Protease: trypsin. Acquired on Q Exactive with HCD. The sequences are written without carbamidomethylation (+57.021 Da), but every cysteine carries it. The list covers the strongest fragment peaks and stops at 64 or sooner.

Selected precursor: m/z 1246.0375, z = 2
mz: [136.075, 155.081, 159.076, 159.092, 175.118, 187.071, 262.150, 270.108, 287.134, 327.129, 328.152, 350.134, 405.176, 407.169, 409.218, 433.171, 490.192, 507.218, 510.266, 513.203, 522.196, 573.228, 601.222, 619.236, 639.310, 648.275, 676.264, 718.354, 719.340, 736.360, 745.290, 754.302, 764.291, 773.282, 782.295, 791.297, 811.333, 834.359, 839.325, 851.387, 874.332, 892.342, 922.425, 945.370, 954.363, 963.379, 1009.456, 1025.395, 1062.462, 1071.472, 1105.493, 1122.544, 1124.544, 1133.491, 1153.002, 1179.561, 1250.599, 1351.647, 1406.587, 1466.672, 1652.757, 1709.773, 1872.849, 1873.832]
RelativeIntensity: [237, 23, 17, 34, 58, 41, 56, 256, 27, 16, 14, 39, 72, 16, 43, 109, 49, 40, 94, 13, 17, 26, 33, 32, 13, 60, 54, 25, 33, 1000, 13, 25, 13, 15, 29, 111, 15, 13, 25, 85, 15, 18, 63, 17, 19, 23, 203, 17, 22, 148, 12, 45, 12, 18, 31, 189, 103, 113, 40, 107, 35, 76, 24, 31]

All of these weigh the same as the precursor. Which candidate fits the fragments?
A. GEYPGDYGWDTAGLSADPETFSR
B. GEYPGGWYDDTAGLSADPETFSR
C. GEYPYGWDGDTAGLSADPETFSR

The answer is A, GEYPGDYGWDTAGLSADPETFSR. Ion types: b and y; matched: 25 for A, 19 for B and 19 for C.

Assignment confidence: 99%
Peak assignments: 136.075 Y immonium; 155.081 internal PG; 159.076 a2+; 159.092 W immonium; 175.118 y1+; 187.071 b2+; 262.150 y2+; 270.108 internal PGD; 328.152 internal PET; 350.134 b3+; 407.169 internal YGW; 409.218 y3+; 433.171 internal YPGD; 490.192 internal PGDYG; 510.266 y4+; 522.196 internal DYGW; 601.222 b6-H2O+; 619.236 b6+; 639.310 y5+; 718.354 y6-H2O+; 719.340 y6-NH3+; 736.360 y6+; 754.302 a7+; 764.291 b7-H2O+; 782.295 b7+; 834.359 y7-NH3+; 839.325 b8+; 851.387 y7+; 922.425 y8+; 1009.456 y9+; 1025.395 b9+; 1062.462 y20-H2O++; 1071.472 y20++; 1122.544 y10+; 1153.002 y21++; 1179.561 y11+; 1250.599 y12+; 1351.647 y13+; 1466.672 y14+; 1652.757 y15+; 1709.773 y16+; 1872.849 y17+